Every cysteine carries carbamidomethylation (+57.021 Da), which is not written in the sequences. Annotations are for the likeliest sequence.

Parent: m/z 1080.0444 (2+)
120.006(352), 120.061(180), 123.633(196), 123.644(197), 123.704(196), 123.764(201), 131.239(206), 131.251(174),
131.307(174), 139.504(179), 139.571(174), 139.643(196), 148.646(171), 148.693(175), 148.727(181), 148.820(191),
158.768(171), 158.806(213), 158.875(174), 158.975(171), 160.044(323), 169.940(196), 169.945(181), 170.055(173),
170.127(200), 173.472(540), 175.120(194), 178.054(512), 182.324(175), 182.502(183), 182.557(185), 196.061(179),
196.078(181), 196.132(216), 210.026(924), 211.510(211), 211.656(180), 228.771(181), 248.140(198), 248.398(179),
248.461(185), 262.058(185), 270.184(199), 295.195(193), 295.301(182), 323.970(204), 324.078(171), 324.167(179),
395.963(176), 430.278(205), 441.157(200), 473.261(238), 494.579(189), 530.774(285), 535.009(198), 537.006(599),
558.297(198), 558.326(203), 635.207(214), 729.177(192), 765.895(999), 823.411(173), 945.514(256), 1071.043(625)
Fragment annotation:
175.120: y1
430.278: y4
530.774: y9²⁺
765.895: y13²⁺
823.411: y14²⁺
945.514: y8
1071.043: precursor-H2O²⁺
Sequences that fit:
#1 ISAIEDIIEDDRETEALAR (0.90)
Modified residues: none; Calculated monoisotopic mass: 2158.0754 Da; Mass error: -0.5 ppm; Backbone bonds with an ion: 6 of 18; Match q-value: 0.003; Observed mass: 2158.074 Da

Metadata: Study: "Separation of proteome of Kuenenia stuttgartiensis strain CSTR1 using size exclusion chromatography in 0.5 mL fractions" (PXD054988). organism=Candidatus Kuenenia stuttgartensis. Conditions of this sample: run type: fraction series; strain: CSTR1; material: cell extract; extract: size exclusion fraction F18 (0.5 mL); fraction: F18. Peptides were produced with trypsin as the protease. Measured on Orbitrap Fusion (HCD).